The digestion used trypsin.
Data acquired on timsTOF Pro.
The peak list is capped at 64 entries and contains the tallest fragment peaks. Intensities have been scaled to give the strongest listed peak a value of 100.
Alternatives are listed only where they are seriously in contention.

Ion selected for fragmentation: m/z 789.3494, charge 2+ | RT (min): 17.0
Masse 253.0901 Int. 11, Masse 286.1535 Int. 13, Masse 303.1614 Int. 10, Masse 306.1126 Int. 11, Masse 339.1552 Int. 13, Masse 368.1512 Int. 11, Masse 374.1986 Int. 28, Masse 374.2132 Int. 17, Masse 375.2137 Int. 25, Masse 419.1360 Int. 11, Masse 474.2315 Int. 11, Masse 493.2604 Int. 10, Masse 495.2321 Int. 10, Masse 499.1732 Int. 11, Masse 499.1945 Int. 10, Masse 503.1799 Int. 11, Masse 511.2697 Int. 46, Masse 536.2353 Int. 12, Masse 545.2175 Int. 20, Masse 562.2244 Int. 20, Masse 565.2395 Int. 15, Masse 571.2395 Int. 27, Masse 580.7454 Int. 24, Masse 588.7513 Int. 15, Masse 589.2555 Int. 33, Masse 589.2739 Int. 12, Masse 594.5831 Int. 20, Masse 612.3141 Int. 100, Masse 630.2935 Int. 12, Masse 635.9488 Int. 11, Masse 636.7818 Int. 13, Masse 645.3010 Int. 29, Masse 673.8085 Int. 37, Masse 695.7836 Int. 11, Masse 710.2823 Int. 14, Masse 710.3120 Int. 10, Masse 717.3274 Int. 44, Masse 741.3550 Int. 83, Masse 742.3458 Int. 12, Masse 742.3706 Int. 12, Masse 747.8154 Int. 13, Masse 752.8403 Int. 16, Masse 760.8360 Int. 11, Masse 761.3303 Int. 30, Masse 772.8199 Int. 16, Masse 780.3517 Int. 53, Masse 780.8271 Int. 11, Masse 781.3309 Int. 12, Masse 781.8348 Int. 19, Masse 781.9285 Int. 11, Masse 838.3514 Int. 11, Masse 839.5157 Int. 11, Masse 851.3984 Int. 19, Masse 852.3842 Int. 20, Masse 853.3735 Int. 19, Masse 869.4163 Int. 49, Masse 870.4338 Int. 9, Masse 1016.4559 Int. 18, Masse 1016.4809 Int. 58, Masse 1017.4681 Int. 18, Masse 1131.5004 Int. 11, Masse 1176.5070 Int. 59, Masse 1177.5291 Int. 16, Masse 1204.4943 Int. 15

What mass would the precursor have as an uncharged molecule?
With 1.00728 as the proton mass, (m/z − 1.00728) × 2 = 1576.684 Da.

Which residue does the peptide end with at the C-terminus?
Arginine, R.

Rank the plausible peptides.
GSSGLC(cam)FQETHAGAR
Confidence in the match: 0.99

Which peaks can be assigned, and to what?
368.1512 int(ETH), 374.2132 y4, 511.2697 y5, 562.2244 b6, 588.7513 y10^2, 612.3141 y6, 636.7818 y11-17^2, 645.3010 y11^2, 673.8085 y12^2, 717.3274 y13^2, 741.3550 y7, 760.8360 y14^2, 780.3517 precursor-18^2, 851.3984 y8-18, 852.3842 y8-17, 869.4163 y8, 1016.4809 y9, 1176.5070 y10, 1204.4943 b11

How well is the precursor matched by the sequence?
The calculated m/z equals 789.3599; accordingly, the error equals -13.3 ppm.

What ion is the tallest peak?
What appears at m/z 612.3141 is y6, namely the last 6 residues (THAGAR), charge 1+.